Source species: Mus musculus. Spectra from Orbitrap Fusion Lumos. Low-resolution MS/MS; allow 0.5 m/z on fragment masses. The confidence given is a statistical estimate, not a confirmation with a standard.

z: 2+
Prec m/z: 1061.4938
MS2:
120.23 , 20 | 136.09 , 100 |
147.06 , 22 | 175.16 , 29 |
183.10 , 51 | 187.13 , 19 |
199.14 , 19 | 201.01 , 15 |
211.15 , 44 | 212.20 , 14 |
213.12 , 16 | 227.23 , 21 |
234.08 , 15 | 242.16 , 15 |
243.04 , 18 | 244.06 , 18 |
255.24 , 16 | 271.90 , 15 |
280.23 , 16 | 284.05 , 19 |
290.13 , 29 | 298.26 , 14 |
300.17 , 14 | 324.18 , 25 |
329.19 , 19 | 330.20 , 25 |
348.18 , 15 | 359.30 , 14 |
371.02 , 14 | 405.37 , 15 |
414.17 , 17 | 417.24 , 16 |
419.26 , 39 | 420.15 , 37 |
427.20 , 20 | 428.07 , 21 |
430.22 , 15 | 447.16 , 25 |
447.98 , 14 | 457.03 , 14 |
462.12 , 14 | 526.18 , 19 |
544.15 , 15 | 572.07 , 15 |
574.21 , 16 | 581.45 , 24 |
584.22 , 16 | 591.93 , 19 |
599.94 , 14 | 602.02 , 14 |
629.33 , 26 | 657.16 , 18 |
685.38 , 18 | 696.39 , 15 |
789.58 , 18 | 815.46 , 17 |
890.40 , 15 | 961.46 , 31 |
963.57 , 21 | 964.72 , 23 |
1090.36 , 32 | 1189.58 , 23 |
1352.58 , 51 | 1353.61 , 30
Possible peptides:
#1 (-nh3)-QMGFPLIYVEAEQVEDDR - very high
Chemical formula: C94H140N22O32S; Mass error: +0.3 ppm; Explained intensity: 38%; Bonds covered: 12 of 17
Labelled peaks: 175.16 [y1], 290.13 [y2], 890.40 [y7], 961.46 [y8], 1090.36 [y9], 1189.58 [y10], 1352.58 [y11], 243.04 [b2], 300.17 [b3], 447.16 [b4], 544.15 [b5], 657.16 [b6], 430.22 [b4-NH3], 526.18 [b5-H2O], 419.26 [a4], 629.33 [a6], 136.09 [imm(Y)], 1353.61 [y11 13C]